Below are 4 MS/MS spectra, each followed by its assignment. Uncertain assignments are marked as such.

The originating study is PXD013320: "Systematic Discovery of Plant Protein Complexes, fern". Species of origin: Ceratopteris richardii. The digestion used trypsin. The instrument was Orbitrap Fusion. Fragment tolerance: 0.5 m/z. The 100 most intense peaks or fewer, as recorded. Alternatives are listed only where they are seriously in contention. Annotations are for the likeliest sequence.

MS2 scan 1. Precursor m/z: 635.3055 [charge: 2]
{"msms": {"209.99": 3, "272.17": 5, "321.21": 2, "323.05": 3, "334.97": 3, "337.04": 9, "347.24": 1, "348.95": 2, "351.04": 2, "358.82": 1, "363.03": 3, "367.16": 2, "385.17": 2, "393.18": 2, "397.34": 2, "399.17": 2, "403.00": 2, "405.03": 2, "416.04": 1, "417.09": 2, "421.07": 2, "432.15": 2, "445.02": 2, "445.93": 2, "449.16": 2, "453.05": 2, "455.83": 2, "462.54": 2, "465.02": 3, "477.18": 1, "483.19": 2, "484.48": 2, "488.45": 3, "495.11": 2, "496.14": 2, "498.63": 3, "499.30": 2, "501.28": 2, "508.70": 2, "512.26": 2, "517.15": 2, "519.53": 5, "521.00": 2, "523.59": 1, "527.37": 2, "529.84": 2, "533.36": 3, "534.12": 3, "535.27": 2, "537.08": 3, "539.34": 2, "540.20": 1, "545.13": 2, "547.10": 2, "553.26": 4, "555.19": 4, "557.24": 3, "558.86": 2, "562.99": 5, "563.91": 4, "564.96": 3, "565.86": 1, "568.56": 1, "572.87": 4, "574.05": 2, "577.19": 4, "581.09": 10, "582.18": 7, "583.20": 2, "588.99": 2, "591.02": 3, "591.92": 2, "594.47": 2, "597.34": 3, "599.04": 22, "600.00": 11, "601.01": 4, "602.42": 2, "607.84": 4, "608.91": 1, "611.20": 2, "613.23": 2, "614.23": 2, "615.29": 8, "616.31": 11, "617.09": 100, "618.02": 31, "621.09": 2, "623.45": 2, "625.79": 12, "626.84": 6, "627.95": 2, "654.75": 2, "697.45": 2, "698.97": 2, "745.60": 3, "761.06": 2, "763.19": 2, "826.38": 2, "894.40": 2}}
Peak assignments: none made
Rank 1: no confident match

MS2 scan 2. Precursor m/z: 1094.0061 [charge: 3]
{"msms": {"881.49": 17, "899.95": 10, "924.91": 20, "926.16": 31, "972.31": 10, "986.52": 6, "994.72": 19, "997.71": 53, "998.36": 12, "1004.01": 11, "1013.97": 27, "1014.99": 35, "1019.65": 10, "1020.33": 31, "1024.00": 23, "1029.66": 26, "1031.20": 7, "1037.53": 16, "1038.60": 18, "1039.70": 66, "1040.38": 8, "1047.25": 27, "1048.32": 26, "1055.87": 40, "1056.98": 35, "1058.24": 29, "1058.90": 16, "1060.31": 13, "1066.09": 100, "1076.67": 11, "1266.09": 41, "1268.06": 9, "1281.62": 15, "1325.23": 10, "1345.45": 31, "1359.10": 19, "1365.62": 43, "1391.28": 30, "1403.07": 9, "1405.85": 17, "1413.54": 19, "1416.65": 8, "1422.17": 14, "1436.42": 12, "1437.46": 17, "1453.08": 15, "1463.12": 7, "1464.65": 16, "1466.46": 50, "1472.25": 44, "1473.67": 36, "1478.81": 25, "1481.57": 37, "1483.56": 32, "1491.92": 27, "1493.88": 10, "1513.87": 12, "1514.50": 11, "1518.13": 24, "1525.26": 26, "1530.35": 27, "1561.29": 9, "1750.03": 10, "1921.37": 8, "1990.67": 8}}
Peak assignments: none made
Rank 1: unidentified

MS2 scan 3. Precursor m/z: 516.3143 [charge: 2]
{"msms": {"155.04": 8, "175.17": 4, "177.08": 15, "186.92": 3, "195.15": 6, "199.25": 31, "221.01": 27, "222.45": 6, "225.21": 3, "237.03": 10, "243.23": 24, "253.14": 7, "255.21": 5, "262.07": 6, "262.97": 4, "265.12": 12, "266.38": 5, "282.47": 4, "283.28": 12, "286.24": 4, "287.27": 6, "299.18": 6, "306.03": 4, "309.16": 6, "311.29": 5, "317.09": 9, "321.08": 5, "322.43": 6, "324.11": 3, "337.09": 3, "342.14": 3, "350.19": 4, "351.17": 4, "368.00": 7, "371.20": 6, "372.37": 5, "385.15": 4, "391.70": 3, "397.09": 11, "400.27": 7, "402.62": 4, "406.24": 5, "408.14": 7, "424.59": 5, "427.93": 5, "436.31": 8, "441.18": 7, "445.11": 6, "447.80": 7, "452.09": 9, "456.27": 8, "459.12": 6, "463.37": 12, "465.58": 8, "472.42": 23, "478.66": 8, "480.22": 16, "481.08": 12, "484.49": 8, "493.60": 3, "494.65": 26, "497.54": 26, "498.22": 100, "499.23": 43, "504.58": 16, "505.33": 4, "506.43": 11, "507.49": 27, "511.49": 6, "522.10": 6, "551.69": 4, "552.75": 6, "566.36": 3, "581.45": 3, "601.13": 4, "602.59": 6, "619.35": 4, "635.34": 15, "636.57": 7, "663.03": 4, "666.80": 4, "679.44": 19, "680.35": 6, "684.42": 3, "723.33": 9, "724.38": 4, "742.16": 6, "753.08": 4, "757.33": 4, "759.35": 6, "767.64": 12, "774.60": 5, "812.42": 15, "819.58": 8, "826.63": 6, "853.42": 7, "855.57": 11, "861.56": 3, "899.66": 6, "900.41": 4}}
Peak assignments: none made
Rank 1: unknown

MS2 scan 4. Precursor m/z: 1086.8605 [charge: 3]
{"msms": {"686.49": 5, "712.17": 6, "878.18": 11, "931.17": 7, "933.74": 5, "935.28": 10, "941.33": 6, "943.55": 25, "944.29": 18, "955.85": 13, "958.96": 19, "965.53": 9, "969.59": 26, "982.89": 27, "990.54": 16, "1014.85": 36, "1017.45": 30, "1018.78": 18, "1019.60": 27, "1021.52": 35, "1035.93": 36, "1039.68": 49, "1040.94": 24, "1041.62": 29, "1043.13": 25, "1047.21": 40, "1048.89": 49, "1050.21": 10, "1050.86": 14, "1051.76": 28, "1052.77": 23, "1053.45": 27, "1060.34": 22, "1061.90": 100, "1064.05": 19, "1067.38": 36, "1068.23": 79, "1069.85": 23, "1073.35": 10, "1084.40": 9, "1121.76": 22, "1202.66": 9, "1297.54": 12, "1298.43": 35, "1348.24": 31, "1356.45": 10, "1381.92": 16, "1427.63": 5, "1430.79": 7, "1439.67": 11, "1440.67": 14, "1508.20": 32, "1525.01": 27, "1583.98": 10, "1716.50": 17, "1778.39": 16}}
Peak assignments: none made
Rank 1: no confident match